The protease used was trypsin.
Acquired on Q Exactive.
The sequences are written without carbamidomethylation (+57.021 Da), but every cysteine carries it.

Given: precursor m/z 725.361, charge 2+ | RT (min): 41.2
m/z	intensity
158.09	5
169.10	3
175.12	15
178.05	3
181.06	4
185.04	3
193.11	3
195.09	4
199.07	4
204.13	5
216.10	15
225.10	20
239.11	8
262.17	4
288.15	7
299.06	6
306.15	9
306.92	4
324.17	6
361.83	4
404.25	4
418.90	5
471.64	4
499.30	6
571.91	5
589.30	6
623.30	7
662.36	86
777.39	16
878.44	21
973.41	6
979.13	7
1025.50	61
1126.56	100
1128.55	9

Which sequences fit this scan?
VSHTFTDYGPGLR 0.99

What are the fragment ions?
y1-NH3: 158.09
b2-H2O: 169.10
y1: 175.12
int. SH: 225.10
int. HT: 239.11
b3-H2O: 306.15
b3: 324.17
y5: 499.30
y11-H2O^2+: 623.30
y6: 662.36
y7: 777.39
y8: 878.44
y9: 1025.50
y10: 1126.56